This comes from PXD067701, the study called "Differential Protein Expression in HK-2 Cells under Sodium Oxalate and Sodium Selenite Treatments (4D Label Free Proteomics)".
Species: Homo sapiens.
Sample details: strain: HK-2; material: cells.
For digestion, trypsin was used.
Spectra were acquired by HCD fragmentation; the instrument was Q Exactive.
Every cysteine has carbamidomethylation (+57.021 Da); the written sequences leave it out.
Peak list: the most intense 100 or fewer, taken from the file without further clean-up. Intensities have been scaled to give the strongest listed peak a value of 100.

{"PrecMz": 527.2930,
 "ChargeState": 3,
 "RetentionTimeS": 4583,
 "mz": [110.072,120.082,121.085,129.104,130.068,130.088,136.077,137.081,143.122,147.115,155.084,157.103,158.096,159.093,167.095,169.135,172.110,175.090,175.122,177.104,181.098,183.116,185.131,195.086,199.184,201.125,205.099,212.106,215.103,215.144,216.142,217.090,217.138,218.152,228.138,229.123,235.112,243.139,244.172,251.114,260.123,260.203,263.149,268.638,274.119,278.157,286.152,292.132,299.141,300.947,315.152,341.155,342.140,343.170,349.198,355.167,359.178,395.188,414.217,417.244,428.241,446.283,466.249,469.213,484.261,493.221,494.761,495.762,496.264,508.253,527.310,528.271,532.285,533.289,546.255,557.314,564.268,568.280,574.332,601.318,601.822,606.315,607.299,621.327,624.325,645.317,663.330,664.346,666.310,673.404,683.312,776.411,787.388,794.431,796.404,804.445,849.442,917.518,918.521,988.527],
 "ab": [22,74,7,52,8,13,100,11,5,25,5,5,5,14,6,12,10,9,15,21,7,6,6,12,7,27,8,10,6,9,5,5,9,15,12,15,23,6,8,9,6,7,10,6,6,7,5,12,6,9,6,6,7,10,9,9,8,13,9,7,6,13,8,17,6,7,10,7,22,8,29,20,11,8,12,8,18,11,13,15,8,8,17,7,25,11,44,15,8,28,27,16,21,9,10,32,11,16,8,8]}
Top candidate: GHPNSAVLMVQWLK
Est. probability: 99%
Modified residues: none
Molecular formula: C72H114N20O18S
Precursor mass error: +14.6 ppm
Intensity explained: 29%
Bond coverage: 9 of 13
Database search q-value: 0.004
Observed mass: 1578.857 Da
Residues whose order the peaks leave open: G1-H2, P3-S5, A6-V7
Interpreted peaks:
110.072,H immonium
129.104,y1-H2O
130.088,y1-NH3
147.115,y1
159.093,W immonium
167.095,a2
195.086,b2
260.203,y2
274.119,b6-NH3++
359.178,int. MVQ
414.217,int. VQW
446.283,y3
493.221,b5
494.761,b10-H2O++
546.255,b6-H2O
557.314,y4-NH3
574.332,y4
645.317,b7-H2O
663.330,b7
673.404,y5
776.411,b8
804.445,y6
917.518,y7
918.521,y7 M+1
988.527,b10-H2O